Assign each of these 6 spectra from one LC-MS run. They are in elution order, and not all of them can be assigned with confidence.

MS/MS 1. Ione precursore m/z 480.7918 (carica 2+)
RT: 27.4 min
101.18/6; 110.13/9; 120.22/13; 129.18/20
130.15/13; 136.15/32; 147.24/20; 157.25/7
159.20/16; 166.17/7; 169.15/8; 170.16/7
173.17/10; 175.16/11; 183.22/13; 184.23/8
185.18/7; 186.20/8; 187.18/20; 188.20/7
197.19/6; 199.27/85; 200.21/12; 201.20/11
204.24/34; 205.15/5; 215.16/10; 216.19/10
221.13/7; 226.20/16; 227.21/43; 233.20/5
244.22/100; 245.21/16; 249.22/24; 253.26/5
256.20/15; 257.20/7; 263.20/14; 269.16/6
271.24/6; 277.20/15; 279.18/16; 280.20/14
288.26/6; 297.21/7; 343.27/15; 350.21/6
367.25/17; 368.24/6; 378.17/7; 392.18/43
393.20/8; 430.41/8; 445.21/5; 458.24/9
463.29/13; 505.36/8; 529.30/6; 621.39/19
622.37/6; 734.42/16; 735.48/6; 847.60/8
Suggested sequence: ILIYDVPK
Estimated confidence: 99%
Elemental formula: C47H77N9O12
Order taken from the database: none
Assignments:
101.18/6 (?); 110.13/9 (?); 120.22/13 (?); 129.18/20 (y1-H2O)
130.15/13 (?); 136.15/32 (imm. Y); 147.24/20 (y1); 157.25/7 (?)
159.20/16 (?); 166.17/7 (?); 169.15/8 (?); 170.16/7 (?)
173.17/10 (?); 175.16/11 (?); 183.22/13 (?); 184.23/8 (?)
185.18/7 (?); 186.20/8 (?); 187.18/20 (?); 188.20/7 (?)
197.19/6 (?); 199.27/85 (a2); 200.21/12 (?); 201.20/11 (?)
204.24/34 (?); 205.15/5 (?); 215.16/10 (?); 216.19/10 (?)
221.13/7 (?); 226.20/16 (y2-H2O); 227.21/43 (b2); 233.20/5 (?)
244.22/100 (y2); 245.21/16 (?); 249.22/24 (?); 253.26/5 (?)
256.20/15 (?); 257.20/7 (?); 263.20/14 (?); 269.16/6 (?)
271.24/6 (?); 277.20/15 (?); 279.18/16 (?); 280.20/14 (?)
288.26/6 (?); 297.21/7 (?); 343.27/15 (y3); 350.21/6 (?)
367.25/17 (?); 368.24/6 (?); 378.17/7 (?); 392.18/43 (?)
393.20/8 (?); 430.41/8 (?); 445.21/5 (?); 458.24/9 (y4)
463.29/13 (?); 505.36/8 (?); 529.30/6 (?); 621.39/19 (y5)
622.37/6 (y5 isotope); 734.42/16 (y6); 735.48/6 (y6 isotope); 847.60/8 (y7)

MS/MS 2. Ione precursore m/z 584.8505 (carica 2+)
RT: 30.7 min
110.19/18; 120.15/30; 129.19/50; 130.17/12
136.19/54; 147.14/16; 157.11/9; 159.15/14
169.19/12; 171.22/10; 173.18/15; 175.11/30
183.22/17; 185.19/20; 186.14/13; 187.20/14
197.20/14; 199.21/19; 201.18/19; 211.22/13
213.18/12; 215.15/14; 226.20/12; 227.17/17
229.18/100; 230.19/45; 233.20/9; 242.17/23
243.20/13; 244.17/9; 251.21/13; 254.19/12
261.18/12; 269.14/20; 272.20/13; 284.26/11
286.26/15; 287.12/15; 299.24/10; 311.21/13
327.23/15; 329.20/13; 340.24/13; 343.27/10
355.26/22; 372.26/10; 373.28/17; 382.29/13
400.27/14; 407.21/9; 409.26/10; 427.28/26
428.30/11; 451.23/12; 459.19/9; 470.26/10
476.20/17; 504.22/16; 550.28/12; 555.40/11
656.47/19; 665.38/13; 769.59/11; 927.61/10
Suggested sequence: GALSAITKPTPL
Estimated confidence: 99%
Elemental formula: C53H93N13O16
Order taken from the database: G1-A2, P9-T10, P11-L12
Assignments:
110.19/18 (?); 120.15/30 (?); 129.19/50 (b2); 130.17/12 (?)
136.19/54 (?); 147.14/16 (?); 157.11/9 (?); 159.15/14 (?)
169.19/12 (?); 171.22/10 (?); 173.18/15 (?); 175.11/30 (?)
183.22/17 (?); 185.19/20 (?); 186.14/13 (?); 187.20/14 (?)
197.20/14 (?); 199.21/19 (?); 201.18/19 (?); 211.22/13 (?)
213.18/12 (?); 215.15/14 (?); 226.20/12 (?); 227.17/17 (?)
229.18/100 (y2); 230.19/45 (?); 233.20/9 (?); 242.17/23 (b3)
243.20/13 (?); 244.17/9 (?); 251.21/13 (?); 254.19/12 (?)
261.18/12 (?); 269.14/20 (?); 272.20/13 (?); 284.26/11 (?)
286.26/15 (?); 287.12/15 (?); 299.24/10 (?); 311.21/13 (b4-H2O)
327.23/15 (?); 329.20/13 (b4); 340.24/13 (?); 343.27/10 (?)
355.26/22 (?); 372.26/10 (a5); 373.28/17 (?); 382.29/13 (b5-H2O)
400.27/14 (b5); 407.21/9 (?); 409.26/10 (y4-H2O); 427.28/26 (y4)
428.30/11 (?); 451.23/12 (?); 459.19/9 (?); 470.26/10 (?)
476.20/17 (?); 504.22/16 (?); 550.28/12 (?); 555.40/11 (y5)
656.47/19 (y6); 665.38/13 (?); 769.59/11 (y7); 927.61/10 (y9)

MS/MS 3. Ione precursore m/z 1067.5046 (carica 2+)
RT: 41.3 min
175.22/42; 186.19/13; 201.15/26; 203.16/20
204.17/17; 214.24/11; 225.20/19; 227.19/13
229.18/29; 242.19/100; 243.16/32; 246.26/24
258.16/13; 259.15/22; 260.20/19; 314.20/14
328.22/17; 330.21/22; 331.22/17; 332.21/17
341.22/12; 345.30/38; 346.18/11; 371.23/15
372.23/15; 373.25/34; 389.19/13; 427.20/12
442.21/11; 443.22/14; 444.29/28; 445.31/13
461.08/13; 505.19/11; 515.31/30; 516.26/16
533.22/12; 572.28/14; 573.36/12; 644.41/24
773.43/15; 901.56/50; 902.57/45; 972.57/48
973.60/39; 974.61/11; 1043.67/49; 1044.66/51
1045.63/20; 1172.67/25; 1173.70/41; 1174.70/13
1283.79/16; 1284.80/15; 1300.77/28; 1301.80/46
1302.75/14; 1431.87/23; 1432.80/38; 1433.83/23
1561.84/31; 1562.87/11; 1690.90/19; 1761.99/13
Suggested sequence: LQMAEEMQEAAGAEEAVVAR as its M+1 isotope
Estimated confidence: 95%
Elemental formula: C87H145N25O33S2
Order taken from the database: L1-Q2, A4-E5, G12-A13, A16-V18
Assignments:
175.22/42 (y1); 186.19/13 (?); 201.15/26 (?); 203.16/20 (?)
204.17/17 (?); 214.24/11 (a2); 225.20/19 (b2-NH3); 227.19/13 (?)
229.18/29 (y2-NH3); 242.19/100 (b2); 243.16/32 (?); 246.26/24 (y2)
258.16/13 (?); 259.15/22 (?); 260.20/19 (?); 314.20/14 (?)
328.22/17 (y3-NH3); 330.21/22 (?); 331.22/17 (?); 332.21/17 (?)
341.22/12 (?); 345.30/38 (y3 or a3); 346.18/11 (?); 371.23/15 (?)
372.23/15 (?); 373.25/34 (b3); 389.19/13 (?); 427.20/12 (b4-NH3)
442.21/11 (?); 443.22/14 (?); 444.29/28 (b4 or y4); 445.31/13 (?)
461.08/13 (?); 505.19/11 (?); 515.31/30 (y5); 516.26/16 (?)
533.22/12 (?); 572.28/14 (?); 573.36/12 (b5); 644.41/24 (y6)
773.43/15 (y7); 901.56/50 (y9); 902.57/45 (?); 972.57/48 (y10)
973.60/39 (?); 974.61/11 (?); 1043.67/49 (y11); 1044.66/51 (?)
1045.63/20 (?); 1172.67/25 (y12); 1173.70/41 (?); 1174.70/13 (?)
1283.79/16 (?); 1284.80/15 (?); 1300.77/28 (y13); 1301.80/46 (?)
1302.75/14 (?); 1431.87/23 (y14); 1432.80/38 (?); 1433.83/23 (?)
1561.84/31 (?); 1562.87/11 (?); 1690.90/19 (?); 1761.99/13 (?)

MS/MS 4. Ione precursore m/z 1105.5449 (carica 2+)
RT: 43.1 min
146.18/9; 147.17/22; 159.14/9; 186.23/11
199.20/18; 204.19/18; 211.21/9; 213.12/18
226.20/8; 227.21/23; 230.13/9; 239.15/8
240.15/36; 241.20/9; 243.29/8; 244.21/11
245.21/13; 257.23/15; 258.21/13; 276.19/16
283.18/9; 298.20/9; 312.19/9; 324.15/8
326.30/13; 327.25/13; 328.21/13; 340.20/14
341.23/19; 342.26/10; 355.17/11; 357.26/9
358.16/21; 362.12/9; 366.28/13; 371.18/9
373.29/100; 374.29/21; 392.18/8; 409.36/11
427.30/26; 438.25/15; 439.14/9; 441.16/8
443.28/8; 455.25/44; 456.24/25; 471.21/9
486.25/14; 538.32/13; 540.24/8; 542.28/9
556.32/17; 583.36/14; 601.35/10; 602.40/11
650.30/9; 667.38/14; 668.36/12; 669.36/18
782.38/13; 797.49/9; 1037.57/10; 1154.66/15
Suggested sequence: QQTDPDLEQPTLDELIPEK as its M+1 isotope
Estimated confidence: 90%
Elemental formula: C95H153N23O37
Order taken from the database: D4-Q9, P10-L15
Assignments:
146.18/9 (?); 147.17/22 (y1); 159.14/9 (?); 186.23/11 (?)
199.20/18 (?); 204.19/18 (?); 211.21/9 (?); 213.12/18 (?)
226.20/8 (?); 227.21/23 (?); 230.13/9 (?); 239.15/8 (b2-H2O)
240.15/36 (b2-NH3); 241.20/9 (?); 243.29/8 (?); 244.21/11 (?)
245.21/13 (?); 257.23/15 (b2); 258.21/13 (?); 276.19/16 (y2)
283.18/9 (?); 298.20/9 (?); 312.19/9 (?); 324.15/8 (?)
326.30/13 (?); 327.25/13 (?); 328.21/13 (?); 340.20/14 (b3-H2O)
341.23/19 (b3-NH3); 342.26/10 (?); 355.17/11 (?); 357.26/9 (?)
358.16/21 (b3); 362.12/9 (?); 366.28/13 (?); 371.18/9 (?)
373.29/100 (y3); 374.29/21 (y3 isotope); 392.18/8 (?); 409.36/11 (?)
427.30/26 (?); 438.25/15 (?); 439.14/9 (?); 441.16/8 (?)
443.28/8 (?); 455.25/44 (b4-H2O); 456.24/25 (?); 471.21/9 (?)
486.25/14 (y4); 538.32/13 (?); 540.24/8 (?); 542.28/9 (a5)
556.32/17 (?); 583.36/14 (?); 601.35/10 (?); 602.40/11 (?)
650.30/9 (?); 667.38/14 (b6-H2O); 668.36/12 (?); 669.36/18 (?)
782.38/13 (?); 797.49/9 (?); 1037.57/10 (b9-H2O); 1154.66/15 (y10)

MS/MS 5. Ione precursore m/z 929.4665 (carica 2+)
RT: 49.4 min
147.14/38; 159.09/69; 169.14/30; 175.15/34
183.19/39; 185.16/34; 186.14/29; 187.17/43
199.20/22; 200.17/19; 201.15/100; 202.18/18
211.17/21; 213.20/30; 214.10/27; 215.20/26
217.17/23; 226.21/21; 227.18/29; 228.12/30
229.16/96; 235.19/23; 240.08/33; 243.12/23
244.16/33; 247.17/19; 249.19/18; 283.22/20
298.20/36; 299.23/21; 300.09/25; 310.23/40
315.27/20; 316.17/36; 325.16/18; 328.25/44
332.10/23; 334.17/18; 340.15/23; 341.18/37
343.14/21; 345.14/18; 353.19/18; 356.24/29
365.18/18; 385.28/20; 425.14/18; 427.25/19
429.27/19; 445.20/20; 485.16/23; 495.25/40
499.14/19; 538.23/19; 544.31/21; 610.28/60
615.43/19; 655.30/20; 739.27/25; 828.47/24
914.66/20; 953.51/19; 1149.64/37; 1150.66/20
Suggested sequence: DIVFSFPVTIEN[Deamidated]GQYK
Estimated confidence: 99%
Elemental formula: C87H128N18O27
Order taken from the database: D1-I2, F4-F6, P7-V8, T9-I10, G13-Q14
Assignments:
147.14/38 (y1); 159.09/69 (?); 169.14/30 (?); 175.15/34 (?)
183.19/39 (?); 185.16/34 (?); 186.14/29 (?); 187.17/43 (?)
199.20/22 (?); 200.17/19 (?); 201.15/100 (a2); 202.18/18 (?)
211.17/21 (b2-H2O); 213.20/30 (?); 214.10/27 (?); 215.20/26 (?)
217.17/23 (?); 226.21/21 (?); 227.18/29 (?); 228.12/30 (?)
229.16/96 (b2); 235.19/23 (?); 240.08/33 (?); 243.12/23 (?)
244.16/33 (?); 247.17/19 (?); 249.19/18 (?); 283.22/20 (?)
298.20/36 (?); 299.23/21 (?); 300.09/25 (?); 310.23/40 (y2)
315.27/20 (?); 316.17/36 (?); 325.16/18 (?); 328.25/44 (b3)
332.10/23 (?); 334.17/18 (?); 340.15/23 (?); 341.18/37 (?)
343.14/21 (?); 345.14/18 (?); 353.19/18 (?); 356.24/29 (?)
365.18/18 (?); 385.28/20 (?); 425.14/18 (?); 427.25/19 (?)
429.27/19 (?); 445.20/20 (?); 485.16/23 (?); 495.25/40 (y4)
499.14/19 (?); 538.23/19 (?); 544.31/21 (b5-H2O); 610.28/60 (y5)
615.43/19 (?); 655.30/20 (?); 739.27/25 (y6); 828.47/24 (?)
914.66/20 (?); 953.51/19 (y8); 1149.64/37 (y10); 1150.66/20 (y10 isotope)

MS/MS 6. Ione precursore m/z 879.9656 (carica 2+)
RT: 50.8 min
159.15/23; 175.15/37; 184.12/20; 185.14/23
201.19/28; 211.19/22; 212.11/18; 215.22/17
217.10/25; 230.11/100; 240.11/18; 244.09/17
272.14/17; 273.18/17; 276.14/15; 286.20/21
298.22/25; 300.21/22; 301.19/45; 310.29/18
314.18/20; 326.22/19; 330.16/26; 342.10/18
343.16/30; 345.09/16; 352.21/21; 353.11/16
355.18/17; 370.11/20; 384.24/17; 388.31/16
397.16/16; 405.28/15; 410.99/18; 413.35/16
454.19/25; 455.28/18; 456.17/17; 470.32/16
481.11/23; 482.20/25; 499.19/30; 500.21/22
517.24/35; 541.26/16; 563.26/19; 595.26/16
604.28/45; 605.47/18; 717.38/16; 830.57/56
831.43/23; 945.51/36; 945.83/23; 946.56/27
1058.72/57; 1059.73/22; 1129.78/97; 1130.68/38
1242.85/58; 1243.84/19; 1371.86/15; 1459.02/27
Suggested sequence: NN[Deamidated]ASEIALDILSTIQR
Estimated confidence: 65%
Close rivals: N[Deamidated]NASEIALDILSTIQR 35%
The site of the modification is ambiguous.
Assignments (top candidate):
159.15/23 (?); 175.15/37 (y1); 184.12/20 (?); 185.14/23 (?)
201.19/28 (?); 211.19/22 (?); 212.11/18 (?); 215.22/17 (?)
217.10/25 (?); 230.11/100 (b2); 240.11/18 (?); 244.09/17 (?)
272.14/17 (?); 273.18/17 (?); 276.14/15 (?); 286.20/21 (y2-NH3)
298.22/25 (?); 300.21/22 (?); 301.19/45 (b3); 310.29/18 (?)
314.18/20 (?); 326.22/19 (?); 330.16/26 (?); 342.10/18 (?)
343.16/30 (?); 345.09/16 (?); 352.21/21 (?); 353.11/16 (?)
355.18/17 (?); 370.11/20 (b4-H2O); 384.24/17 (?); 388.31/16 (b4)
397.16/16 (?); 405.28/15 (?); 410.99/18 (?); 413.35/16 (?)
454.19/25 (?); 455.28/18 (?); 456.17/17 (?); 470.32/16 (?)
481.11/23 (?); 482.20/25 (?); 499.19/30 (b5-H2O); 500.21/22 (?)
517.24/35 (b5 or y4); 541.26/16 (?); 563.26/19 (?); 595.26/16 (?)
604.28/45 (y5); 605.47/18 (y5 isotope); 717.38/16 (y6); 830.57/56 (y7)
831.43/23 (y7 isotope); 945.51/36 (y8); 945.83/23 (?); 946.56/27 (?)
1058.72/57 (y9); 1059.73/22 (y9 isotope); 1129.78/97 (y10); 1130.68/38 (y10 isotope)
1242.85/58 (y11); 1243.84/19 (y11 isotope); 1371.86/15 (y12); 1459.02/27 (y13)

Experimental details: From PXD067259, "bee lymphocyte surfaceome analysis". Source organism: Apis mellifera. Sample details: material: hemocytes; extract: cell-surface tryptic shaving peptides. Proteolytic enzyme: trypsin. Fragmentation was carried out by HCD, with Orbitrap Exploris 240 as the instrument. Low-resolution MS/MS; allow 0.5 m/z on fragment masses.